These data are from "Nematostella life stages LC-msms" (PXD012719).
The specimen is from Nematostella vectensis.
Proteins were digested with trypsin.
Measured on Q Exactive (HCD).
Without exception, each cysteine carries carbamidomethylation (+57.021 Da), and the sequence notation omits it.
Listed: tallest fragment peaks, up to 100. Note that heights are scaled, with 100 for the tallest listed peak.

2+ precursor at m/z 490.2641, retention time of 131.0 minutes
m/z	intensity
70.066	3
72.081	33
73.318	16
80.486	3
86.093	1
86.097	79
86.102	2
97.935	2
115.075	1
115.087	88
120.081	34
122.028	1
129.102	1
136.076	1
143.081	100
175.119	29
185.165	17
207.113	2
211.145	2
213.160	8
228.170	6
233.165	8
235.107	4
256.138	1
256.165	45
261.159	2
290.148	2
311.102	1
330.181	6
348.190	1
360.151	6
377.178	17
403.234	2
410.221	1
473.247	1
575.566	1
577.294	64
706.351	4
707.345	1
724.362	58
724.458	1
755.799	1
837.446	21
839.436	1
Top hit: (carb)-VLFSLSDR [0.85]
Cleavages seen: 6 of 7; Order not shown by the fragments: S4-L5
Peak assignments: imm V at 72.081 | imm L/I at 86.097 | a1 at 115.087 | imm F at 120.081 | b1 at 143.081 | y1 at 175.119 | int FS-CO at 207.113 | a2 at 228.170 | int LF-CO at 233.165 | int FS at 235.107 | b2 at 256.165 | int LF at 261.159 | y2 at 290.148 | int LFS-H2O at 330.181 | int LFS at 348.190 | y3-NH3 at 360.151 | y3 at 377.178 | b3 at 403.234 | y7-H2O++ at 410.221 | y5 at 577.294 | y6-H2O at 706.351 | y6 at 724.362 | y7 at 837.446